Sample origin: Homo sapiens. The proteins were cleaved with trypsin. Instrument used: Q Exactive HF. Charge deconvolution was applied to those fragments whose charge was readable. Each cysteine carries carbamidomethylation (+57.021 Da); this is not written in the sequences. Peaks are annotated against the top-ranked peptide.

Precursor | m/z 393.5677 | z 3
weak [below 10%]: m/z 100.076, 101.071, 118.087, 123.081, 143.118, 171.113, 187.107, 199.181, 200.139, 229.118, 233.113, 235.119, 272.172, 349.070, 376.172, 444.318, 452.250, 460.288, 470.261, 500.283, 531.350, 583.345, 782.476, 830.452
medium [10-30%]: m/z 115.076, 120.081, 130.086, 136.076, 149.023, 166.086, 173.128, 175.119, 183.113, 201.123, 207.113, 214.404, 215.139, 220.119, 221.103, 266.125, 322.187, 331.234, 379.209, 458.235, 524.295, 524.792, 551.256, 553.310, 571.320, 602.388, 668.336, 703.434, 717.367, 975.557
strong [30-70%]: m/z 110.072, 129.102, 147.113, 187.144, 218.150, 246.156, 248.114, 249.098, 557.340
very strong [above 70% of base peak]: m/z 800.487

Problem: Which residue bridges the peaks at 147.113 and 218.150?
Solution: A difference of 71.037 is observed; it matches alanine (A), residue mass 71.037.

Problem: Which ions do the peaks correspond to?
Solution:
m/z 147.11: y1
m/z 218.15: y2
m/z 331.23: y3
m/z 444.32: y4
m/z 531.35: y5
m/z 602.39: y6
m/z 703.43: y7
m/z 800.49: y8
m/z 379.21: b3
m/z 129.10: y1-H2O
m/z 130.09: y1-NH3
m/z 200.14: y2-H2O
m/z 201.12: y2-NH3
m/z 782.48: y8-H2O
m/z 524.30: y10-H2O^2
m/z 524.79: y10-NH3^2
m/z 717.37: b7-H2O
m/z 830.45: b8-H2O
m/z 470.26: int PTASL
m/z 583.35: int PTASLI
m/z 101.07: immonium Q
m/z 110.07: immonium H

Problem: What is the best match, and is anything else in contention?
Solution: IQHPTASLIAK
Estimated probability: 99%
Other contenders: n/a

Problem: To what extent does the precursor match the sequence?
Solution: We calculate m/z 393.5679, so the error is -0.5 ppm.